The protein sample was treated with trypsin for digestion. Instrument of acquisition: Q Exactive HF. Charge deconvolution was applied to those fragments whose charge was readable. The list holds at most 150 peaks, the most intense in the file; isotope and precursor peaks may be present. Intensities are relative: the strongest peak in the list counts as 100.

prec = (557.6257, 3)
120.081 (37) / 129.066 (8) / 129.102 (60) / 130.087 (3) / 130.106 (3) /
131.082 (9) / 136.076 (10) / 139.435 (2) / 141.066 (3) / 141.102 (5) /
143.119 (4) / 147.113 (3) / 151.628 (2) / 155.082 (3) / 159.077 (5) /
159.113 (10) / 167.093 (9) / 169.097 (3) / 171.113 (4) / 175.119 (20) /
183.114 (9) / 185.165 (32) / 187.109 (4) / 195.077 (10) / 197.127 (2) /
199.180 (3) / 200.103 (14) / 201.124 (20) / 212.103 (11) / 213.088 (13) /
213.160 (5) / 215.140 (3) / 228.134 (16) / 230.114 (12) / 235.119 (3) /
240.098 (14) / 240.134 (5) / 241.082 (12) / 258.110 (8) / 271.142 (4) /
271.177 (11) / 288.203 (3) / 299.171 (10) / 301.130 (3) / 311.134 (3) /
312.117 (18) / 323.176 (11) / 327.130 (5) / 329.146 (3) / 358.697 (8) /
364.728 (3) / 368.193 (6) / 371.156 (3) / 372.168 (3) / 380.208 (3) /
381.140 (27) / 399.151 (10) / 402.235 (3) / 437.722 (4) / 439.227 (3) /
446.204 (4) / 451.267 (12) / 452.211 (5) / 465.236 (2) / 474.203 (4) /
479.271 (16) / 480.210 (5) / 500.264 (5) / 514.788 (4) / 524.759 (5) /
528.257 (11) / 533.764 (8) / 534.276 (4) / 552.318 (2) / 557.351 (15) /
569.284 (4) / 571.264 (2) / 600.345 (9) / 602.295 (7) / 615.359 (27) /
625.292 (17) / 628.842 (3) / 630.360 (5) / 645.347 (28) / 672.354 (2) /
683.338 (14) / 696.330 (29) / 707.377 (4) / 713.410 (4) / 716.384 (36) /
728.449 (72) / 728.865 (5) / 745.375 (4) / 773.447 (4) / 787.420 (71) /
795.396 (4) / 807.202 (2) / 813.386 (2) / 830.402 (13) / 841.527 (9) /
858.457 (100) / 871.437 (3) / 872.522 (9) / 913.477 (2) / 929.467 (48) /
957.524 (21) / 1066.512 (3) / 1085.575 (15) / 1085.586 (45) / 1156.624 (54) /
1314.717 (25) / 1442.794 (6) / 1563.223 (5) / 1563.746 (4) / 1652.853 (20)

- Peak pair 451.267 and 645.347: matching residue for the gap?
  It works out to 194.080, which fits histidine (H) with carbamidomethylation (residue mass 194.080).

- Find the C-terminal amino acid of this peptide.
  Arginine, written R.

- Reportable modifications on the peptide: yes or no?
  Yes, list carbamidomethylation on H13.

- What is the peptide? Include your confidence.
  QEASVAGAVAAAH[+57.0215]YIR
Certainty: 90%

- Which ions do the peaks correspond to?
  858.457 is y_7, 787.420 is y_6, 1156.624 is y_11, 1085.586 is y_10, 716.384 is y_5, 696.330 is b_8-H2O, 645.347 is y_4, 957.524 is y_8, 175.119 is y_1, 312.117 is b_3-NH3, 625.292 is b_7-H2O, 228.134 is internal VAG, 479.271 is y_8²⁺, 683.338 is b_14-H2O²⁺, 200.103 is internal AGA, 240.098 is b_2-H2O, 241.082 is b_2-NH3, 451.267 is y_3, 230.114 is a_2, 323.176 is y_4²⁺, 271.177 is y_2-NH3, 299.171 is internal VAGA, 159.113 is internal SV-CO, 399.151 is b_4-NH3, 136.076 is Imm-Y, 131.082 is internal AS-CO, 129.066 is internal AG, 358.697 is y_5²⁺, 258.110 is b_2, 602.295 is b_13-NH3²⁺, 159.077 is internal AS, 143.119 is internal VA-CO, 171.113 is internal VA, 795.396 is b_9-H2O, 514.788 is y_9²⁺, 707.377 is y_14²⁺, 187.109 is internal SV, 329.146 is b_3, 288.203 is y_2, 141.066 is internal AS-H2O, 311.134 is b_3-H2O, 169.097 is internal SV-H2O

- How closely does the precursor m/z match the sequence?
  The calculated m/z is 557.6251, so the error is +1.0 ppm.

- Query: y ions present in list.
  y1, y2, y3, y4, y5, y6, y7, y8, y9, y10, y11 and y14.